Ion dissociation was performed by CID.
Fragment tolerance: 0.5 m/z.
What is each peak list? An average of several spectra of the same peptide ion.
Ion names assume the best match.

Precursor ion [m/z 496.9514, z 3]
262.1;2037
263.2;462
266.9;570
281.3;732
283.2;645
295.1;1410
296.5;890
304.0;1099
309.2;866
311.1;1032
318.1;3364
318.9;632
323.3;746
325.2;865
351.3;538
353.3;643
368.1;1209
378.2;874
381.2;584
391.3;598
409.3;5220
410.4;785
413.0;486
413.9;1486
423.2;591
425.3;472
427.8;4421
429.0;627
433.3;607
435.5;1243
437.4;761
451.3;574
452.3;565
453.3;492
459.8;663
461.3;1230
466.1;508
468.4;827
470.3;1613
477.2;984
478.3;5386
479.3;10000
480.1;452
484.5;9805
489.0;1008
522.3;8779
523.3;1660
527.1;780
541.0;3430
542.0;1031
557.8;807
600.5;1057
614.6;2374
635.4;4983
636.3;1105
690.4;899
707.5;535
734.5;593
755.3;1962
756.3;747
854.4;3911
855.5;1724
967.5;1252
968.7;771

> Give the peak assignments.
m/z 262.1: y2
m/z 409.3: y3
m/z 522.3: y4
m/z 635.4: y5
m/z 318.1: y5^2+
m/z 734.5: y6
m/z 368.1: y6^2+
m/z 295.1: b2
m/z 755.3: b6
m/z 378.2: b6^2+
m/z 854.4: b7
m/z 427.8: b7^2+
m/z 967.5: b8
m/z 484.5: b8^2+
m/z 541.0: b9^2+
m/z 614.6: b10^2+
m/z 410.4: y3 isotope
m/z 523.3: y4 isotope
m/z 636.3: y5 isotope
m/z 756.3: b6 isotope
m/z 855.5: b7 isotope

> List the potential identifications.
FFHPLLVLLM(ox)SR, 0.99